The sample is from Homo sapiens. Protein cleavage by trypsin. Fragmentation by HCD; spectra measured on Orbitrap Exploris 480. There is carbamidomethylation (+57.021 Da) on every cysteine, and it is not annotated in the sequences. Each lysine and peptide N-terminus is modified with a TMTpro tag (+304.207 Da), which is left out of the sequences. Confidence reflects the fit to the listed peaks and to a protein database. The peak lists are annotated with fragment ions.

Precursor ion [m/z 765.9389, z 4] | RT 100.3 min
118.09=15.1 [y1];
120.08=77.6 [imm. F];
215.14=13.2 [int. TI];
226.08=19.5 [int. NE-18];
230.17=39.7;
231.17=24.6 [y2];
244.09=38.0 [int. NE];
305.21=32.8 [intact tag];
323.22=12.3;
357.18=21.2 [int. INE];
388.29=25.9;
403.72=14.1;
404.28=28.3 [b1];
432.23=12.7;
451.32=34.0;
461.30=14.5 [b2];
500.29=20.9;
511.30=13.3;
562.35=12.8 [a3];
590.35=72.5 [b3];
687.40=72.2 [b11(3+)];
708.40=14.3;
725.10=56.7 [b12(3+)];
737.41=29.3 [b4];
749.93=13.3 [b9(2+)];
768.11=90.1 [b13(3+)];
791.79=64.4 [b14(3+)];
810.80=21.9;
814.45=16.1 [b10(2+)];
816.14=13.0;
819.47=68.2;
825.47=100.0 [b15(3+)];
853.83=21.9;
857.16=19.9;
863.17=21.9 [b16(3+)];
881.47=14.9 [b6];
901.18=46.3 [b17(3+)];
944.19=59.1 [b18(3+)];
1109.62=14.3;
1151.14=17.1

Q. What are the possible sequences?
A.
1. VGEFSGANKEKLEATINELV (confidence 99%)

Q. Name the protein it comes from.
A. Thioredoxin (TXN, P10599), residues 86 to 105.

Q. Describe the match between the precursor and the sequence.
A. A theoretical m/z of 765.9404 puts the error at -1.9 ppm.

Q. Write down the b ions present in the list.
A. b1, b2, b3, b4, b6, b9, b10, b11, b12, b13, b14, b15, b16, b17 and b18.

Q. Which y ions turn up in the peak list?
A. y1 and y2.